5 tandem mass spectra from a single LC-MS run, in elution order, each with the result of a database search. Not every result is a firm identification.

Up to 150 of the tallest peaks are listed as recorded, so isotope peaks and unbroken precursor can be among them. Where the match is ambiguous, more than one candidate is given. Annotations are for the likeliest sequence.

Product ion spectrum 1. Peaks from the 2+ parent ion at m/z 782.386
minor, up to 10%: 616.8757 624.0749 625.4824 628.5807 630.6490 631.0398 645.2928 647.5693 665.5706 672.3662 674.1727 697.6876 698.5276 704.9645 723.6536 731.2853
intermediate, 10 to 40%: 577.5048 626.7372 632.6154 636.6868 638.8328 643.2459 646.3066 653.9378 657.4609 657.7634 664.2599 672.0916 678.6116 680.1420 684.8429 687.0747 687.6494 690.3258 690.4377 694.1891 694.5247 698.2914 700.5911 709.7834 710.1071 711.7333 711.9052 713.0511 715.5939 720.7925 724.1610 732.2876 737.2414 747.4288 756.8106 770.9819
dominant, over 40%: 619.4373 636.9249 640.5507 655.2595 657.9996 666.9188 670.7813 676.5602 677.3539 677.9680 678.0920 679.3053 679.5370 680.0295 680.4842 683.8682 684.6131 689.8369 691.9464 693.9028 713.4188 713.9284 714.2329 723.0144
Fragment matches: nothing assigned
Leading candidate: no reliable match

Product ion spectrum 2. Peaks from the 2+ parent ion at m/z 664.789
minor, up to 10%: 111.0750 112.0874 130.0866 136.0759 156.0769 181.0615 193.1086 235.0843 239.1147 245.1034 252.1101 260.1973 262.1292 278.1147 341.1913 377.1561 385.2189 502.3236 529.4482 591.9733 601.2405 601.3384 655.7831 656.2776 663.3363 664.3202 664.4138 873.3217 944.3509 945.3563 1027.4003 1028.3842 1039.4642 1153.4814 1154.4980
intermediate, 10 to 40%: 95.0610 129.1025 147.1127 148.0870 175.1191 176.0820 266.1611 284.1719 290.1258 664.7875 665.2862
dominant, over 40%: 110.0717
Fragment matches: nothing assigned
Leading candidate: none found

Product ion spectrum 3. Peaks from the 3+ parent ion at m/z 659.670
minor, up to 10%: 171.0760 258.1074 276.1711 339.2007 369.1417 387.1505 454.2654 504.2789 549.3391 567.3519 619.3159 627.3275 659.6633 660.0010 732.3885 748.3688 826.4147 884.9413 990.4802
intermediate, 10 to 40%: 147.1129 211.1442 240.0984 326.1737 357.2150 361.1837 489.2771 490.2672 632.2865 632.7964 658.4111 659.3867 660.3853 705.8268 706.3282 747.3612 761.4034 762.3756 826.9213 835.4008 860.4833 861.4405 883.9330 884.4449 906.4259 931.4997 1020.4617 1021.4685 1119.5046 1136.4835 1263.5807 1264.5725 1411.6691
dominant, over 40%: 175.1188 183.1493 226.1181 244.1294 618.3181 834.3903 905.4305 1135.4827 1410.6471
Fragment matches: nothing assigned
Leading candidate: none found

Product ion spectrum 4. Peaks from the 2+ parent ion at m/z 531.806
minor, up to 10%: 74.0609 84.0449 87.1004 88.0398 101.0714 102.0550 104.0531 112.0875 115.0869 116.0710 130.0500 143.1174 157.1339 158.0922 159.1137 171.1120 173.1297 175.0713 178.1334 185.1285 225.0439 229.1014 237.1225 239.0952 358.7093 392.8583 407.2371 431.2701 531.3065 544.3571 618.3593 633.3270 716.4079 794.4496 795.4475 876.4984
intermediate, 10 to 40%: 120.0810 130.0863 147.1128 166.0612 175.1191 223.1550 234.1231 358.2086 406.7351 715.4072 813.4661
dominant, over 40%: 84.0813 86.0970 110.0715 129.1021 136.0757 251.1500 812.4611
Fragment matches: 86.10 -> L/I immonium | 87.10 -> L/I immonium isotope | 110.07 -> H immonium | 112.09 -> R-NH3 immonium | 158.09 -> y_1-NH3 | 175.12 -> y_1 | 223.16 -> a_2 | 251.15 -> b_2 | 358.21 -> y_7++ | 358.71 -> y_7++ isotope | 406.74 -> y_8++ | 407.24 -> y_8++ isotope | 618.36 -> y_6 | 715.41 -> y_7 | 716.41 -> y_7 isotope | 794.45 -> y_8-H2O | 795.45 -> y_8-H2O isotope | 812.46 -> y_8 | 813.47 -> y_8 isotope
Leading candidate: LHPPGSISVR
Match confidence: 80%

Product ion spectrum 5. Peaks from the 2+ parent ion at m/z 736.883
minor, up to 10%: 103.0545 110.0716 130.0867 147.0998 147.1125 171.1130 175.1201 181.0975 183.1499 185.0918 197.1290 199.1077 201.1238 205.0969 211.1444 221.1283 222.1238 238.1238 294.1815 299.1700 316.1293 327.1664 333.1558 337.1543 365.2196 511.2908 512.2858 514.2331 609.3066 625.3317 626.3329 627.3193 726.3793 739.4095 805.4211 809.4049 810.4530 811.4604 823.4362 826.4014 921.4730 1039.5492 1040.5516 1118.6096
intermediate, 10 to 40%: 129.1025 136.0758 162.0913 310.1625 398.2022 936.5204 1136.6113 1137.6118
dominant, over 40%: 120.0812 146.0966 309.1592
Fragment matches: nothing assigned
Leading candidate: unassigned

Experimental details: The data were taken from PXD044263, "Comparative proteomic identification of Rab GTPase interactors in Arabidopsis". The sample material stems from Arabidopsis thaliana. Experimental condition: strain: Col-0; material: roots; treatment: naphthyl acetic acid; dose: 5 µM; time: 3 days after treatment (17 days growth); medium: 0.3x Murashige and Skoog, 1% sucrose, liquid; extract: anti-GFP co-immunoprecipitation of crosslinked microsomes. Peptides were produced with trypsin as the protease. Instrument | Q Exactive.